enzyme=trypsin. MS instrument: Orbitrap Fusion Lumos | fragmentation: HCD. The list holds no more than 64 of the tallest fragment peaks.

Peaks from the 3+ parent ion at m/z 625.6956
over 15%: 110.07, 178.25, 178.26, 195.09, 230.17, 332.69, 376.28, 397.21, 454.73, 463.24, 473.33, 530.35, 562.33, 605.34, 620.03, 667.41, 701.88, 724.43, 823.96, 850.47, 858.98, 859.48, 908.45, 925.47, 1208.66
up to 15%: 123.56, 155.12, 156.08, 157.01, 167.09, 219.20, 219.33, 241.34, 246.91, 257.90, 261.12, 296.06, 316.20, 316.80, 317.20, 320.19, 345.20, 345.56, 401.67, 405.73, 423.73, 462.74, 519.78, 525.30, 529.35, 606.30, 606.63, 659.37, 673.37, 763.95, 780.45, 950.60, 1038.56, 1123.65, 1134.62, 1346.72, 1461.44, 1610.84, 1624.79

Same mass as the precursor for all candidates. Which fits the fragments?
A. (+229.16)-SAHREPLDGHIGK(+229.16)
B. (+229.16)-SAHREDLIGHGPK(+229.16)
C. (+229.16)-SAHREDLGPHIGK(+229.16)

B, that is, (+229.16)-SAHREDLIGHGPK(+229.16).

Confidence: secure, 99%
Matched peaks: y1 = 376.28, y2 = 473.33, y3 = 530.35, y4 = 667.41, y5 = 724.43, y7 = 950.60, b1 = 317.20, b3 = 525.30, b5^2 = 405.73, b6 = 925.47, b6^2 = 463.24, b7 = 1038.56, b7^2 = 519.78, b9 = 1208.66, b10^2 = 673.37, b11^2 = 701.88, b4-NH3^2 = 332.69, b5-NH3^2 = 397.21, b6-NH3 = 908.45, b6-NH3^2 = 454.73, b8-NH3 = 1134.62, precursor-NH3^3 = 620.03, int. GH-CO = 167.09, int. GH = 195.09, imm. H = 110.07, whole tag = 230.17